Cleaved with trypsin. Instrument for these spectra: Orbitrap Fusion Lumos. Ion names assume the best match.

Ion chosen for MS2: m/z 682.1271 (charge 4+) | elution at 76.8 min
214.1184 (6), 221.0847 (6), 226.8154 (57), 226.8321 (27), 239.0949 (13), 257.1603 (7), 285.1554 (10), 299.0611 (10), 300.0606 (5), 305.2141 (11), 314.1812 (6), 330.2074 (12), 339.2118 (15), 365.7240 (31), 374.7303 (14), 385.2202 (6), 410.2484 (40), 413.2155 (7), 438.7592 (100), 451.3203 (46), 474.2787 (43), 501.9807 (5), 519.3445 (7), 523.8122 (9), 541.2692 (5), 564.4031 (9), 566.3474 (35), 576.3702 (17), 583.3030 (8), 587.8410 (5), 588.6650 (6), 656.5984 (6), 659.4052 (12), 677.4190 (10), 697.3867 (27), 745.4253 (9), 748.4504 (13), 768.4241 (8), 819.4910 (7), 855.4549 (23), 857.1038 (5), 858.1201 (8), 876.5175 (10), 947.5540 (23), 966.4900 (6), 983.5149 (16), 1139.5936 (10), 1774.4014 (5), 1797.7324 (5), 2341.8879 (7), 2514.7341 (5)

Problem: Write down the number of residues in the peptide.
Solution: Residue count: 24.

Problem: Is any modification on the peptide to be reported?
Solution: Yes, it bears a TMTpro tag on the N-terminus, deamidation on N23 and a TMTpro tag on K24.

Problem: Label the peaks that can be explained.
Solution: y1 +K(+304.21) = 451.3203; y2 +N(+0.98) = 566.3474; y3 +M = 697.3867; y4 +A = 768.4241; y5 +S = 855.4549; y6 +Q = 983.5149; y8 +GV = 1139.5936; b3 +(+304.21)-SLA = 576.3702; b4 +T = 677.4190; b5 +A = 748.4504; b6 +A = 819.4910; b7 +G = 876.5175; b8 +A = 947.5540; y6-NH3 = 966.4900; b4-H2O = 659.4052; internal-GGV = 214.1184; internal-QGV = 285.1554; internal-QGVQ = 413.2155; intact tag = 305.2141

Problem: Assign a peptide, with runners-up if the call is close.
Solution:
- (+304.21)-SLATAAGAVAGGVAGQGVQSAMN(+0.98)K(+304.21): near certain, 99%

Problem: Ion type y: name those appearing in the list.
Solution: y1, y2, y3, y4, y5, y6 and y8.

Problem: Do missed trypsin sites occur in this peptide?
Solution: No site was missed.

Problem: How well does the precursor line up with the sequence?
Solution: +2.5 ppm, based on a calculated m/z of 682.1254.

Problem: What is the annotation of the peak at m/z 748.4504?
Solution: Assignment for m/z 748.4504: b5, i.e. the first 5 residues (SLATA), charge 1+.